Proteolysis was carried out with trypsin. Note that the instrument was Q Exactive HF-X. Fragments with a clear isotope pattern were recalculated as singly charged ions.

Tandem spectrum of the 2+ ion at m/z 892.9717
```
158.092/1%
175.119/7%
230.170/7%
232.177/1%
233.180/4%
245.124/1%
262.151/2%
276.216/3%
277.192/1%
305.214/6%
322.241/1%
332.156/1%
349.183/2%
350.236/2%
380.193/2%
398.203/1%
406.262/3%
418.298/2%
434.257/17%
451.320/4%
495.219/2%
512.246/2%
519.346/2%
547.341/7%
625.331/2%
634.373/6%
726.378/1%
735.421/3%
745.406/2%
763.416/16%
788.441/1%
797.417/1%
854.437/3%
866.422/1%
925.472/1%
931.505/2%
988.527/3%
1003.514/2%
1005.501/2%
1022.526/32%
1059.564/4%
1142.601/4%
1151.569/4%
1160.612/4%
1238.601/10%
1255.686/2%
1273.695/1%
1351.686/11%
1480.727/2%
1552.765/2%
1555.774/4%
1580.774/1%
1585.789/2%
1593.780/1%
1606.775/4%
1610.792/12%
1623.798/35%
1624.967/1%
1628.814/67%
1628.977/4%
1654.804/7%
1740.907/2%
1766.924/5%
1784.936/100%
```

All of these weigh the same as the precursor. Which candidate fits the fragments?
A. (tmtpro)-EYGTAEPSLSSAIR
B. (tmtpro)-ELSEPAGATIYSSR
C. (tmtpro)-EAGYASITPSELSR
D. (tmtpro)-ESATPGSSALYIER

B: (tmtpro)-ELSEPAGATIYSSR. Matches among the b and y ions: 4 for A, 22 for B, 5 for C and 4 for D.

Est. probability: 99%
Interpreted peaks:
- y1, 175.119
- y2, 262.151
- y3, 349.183
- y4, 512.246
- y5, 625.331
- y6, 726.378
- y7, 797.417
- y8, 854.437
- y9, 925.472
- y10, 1022.526
- y11, 1151.569
- y12, 1238.601
- y13, 1351.686
- b1, 434.257
- b2, 547.341
- b3, 634.373
- b4, 763.416
- b6, 931.505
- b7, 988.527
- b8, 1059.564
- b9, 1160.612
- b10, 1273.695
- y1-NH3, 158.092
- y2-NH3, 245.124
- y3-NH3, 332.156
- y4-NH3, 495.219
- y10-NH3, 1005.501
- b4-H2O, 745.406
- b9-H2O, 1142.601
- b10-H2O, 1255.686
- a1, 406.262
- a2, 519.346
- a4, 735.421
- parent, 1784.936
- int PAGAT, 398.203
- whole tag, 305.214